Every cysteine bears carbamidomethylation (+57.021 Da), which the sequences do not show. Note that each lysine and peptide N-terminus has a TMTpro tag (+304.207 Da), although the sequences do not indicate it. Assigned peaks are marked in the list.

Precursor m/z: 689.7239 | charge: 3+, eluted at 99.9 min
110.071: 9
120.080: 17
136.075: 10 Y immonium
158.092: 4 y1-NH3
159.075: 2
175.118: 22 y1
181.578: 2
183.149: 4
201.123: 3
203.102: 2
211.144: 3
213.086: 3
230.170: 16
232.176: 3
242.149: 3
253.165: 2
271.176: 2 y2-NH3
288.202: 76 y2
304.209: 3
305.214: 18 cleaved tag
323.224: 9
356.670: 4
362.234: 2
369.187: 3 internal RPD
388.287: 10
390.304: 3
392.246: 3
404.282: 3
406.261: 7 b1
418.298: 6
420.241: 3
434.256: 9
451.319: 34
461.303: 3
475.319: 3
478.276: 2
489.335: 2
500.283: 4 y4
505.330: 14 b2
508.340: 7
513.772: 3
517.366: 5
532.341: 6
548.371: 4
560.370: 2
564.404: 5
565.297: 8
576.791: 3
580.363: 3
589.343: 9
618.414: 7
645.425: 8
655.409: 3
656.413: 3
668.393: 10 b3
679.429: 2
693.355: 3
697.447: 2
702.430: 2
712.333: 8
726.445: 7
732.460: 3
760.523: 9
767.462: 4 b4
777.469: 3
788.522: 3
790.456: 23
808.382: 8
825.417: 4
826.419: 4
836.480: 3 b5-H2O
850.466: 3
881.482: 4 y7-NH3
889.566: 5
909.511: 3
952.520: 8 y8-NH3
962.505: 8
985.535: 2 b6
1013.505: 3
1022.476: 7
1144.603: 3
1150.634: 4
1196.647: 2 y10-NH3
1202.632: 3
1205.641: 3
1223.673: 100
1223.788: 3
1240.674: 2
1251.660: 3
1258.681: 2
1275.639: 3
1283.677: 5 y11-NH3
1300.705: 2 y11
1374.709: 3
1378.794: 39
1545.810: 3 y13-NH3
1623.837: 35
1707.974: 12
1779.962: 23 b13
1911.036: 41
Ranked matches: {"TVYVSMIALERPDLR": "near certain"}
Modified residues: only the fixed ones
Calculated mass: 2066.1519 Da
Explained intensity: 27%
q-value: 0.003
Protein: 26S proteasome non-ATPase regulatory subunit 6 (Psmd6, Q99JI4)
Termini: one end was not made by the enzyme
Order not shown by the fragments: S5-M6, I7-R11, P12-D13

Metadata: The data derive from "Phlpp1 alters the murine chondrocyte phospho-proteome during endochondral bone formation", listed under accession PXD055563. Origin (species): Mus musculus. Conditions of this sample: material: chondrocytes; extract: total protein (unenriched); fraction: 12. Enzyme used for proteolysis: trypsin. Acquisition instrument: Orbitrap Fusion Lumos.